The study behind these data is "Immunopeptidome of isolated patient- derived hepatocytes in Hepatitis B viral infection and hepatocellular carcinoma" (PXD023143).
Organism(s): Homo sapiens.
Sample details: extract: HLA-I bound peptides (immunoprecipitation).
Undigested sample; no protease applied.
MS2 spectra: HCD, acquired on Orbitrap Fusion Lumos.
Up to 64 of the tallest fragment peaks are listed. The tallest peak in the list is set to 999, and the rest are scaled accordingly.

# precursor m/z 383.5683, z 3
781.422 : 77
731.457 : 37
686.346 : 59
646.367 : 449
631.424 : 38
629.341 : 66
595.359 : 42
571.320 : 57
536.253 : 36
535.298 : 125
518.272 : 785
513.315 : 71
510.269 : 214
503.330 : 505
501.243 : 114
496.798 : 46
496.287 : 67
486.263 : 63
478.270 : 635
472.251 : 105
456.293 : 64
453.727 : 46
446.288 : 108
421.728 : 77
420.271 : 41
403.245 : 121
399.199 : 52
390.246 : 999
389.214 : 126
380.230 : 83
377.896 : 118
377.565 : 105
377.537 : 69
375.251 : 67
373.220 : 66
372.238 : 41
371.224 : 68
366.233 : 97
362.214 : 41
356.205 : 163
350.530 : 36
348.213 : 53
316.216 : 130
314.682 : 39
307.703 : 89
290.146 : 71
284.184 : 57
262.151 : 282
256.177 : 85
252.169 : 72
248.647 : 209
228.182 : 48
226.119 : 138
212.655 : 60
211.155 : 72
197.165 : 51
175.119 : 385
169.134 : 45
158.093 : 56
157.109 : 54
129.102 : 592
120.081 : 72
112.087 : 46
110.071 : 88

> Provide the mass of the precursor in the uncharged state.
With 1.00728 as the proton mass, (m/z − 1.00728) × 3 = 1147.683 Da.

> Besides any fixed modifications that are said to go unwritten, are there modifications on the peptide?
No, none to report.

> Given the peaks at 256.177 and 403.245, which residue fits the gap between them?
Difference 147.068, in line with phenylalanine (F) (residue mass 147.068).

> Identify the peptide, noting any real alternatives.
RVFDKIKSR
ID confidence: very strong

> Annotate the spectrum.
112.087 Imm-R-17, 120.081 b(2)-17^2+, 157.109 y(1)-18, 158.093 y(1)-17, 175.119 y(1), 228.182 a(2), 252.169 y(4)^2+, 256.177 b(2), 262.151 y(2), 307.703 y(5)-17^2+, 314.682 b(5)-18^2+, 316.216 y(5)^2+, 371.224 b(6)-18^2+, 372.238 y(3)-18, 373.220 y(3)-17, 375.251 a(3), 377.565 prec-18^3+, 377.896 prec-17^3+, 380.230 b(6)^2+, 390.246 y(3), 403.245 b(3), 496.798 y(8)^2+, 501.243 b(4)-17, 503.330 y(4), 518.272 b(4), 629.341 b(5)-17, 631.424 y(5), 646.367 b(5)